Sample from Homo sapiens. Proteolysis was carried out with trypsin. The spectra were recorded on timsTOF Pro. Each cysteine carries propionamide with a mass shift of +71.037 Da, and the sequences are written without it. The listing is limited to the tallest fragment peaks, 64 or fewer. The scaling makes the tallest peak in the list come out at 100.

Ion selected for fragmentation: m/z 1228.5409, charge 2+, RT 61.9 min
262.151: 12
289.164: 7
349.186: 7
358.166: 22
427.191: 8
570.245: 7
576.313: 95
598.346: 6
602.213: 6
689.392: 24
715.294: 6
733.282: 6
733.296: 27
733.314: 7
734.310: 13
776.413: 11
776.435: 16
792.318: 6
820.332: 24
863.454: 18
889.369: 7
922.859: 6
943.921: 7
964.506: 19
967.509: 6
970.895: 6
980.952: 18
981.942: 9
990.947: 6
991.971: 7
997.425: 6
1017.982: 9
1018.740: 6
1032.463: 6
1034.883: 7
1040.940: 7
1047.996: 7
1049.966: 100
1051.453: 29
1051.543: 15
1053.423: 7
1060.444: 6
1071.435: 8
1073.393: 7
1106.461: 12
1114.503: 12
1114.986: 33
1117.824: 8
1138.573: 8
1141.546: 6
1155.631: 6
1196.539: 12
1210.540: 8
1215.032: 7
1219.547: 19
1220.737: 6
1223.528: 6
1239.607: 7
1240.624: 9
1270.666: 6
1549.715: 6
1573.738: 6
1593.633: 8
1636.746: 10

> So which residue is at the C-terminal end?
Residue: arginine (R).

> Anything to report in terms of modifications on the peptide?
Yes, list oxidation on M10.

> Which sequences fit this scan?
DLEPDYSSYM[Oxidation]TSSTSSIGGISSR (confidence 99%)

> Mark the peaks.
y_2 (262.15), y_3 (349.19), b_3 (358.17), b_5 (570.25), y_6 (576.31), y_7 (689.39), b_6-H2O (715.29), b_6 (733.30), y_8 (776.44), b_7 (820.33), y_9 (863.45), b_8-H2O (889.37), y_18²⁺ (943.92), y_10 (964.51), y_20-H2O²⁺ (1040.94), y_20²⁺ (1049.97), y_11 (1051.54), y_21²⁺ (1114.50), y_12 (1138.57), precursor-CH4SO²⁺ (1196.54), precursor-H2O²⁺ (1219.55), y_13 (1239.61), y_15 (1549.72), b_14 (1593.63), y_16 (1636.75)

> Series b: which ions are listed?
b3, b5, b6, b7 and b14.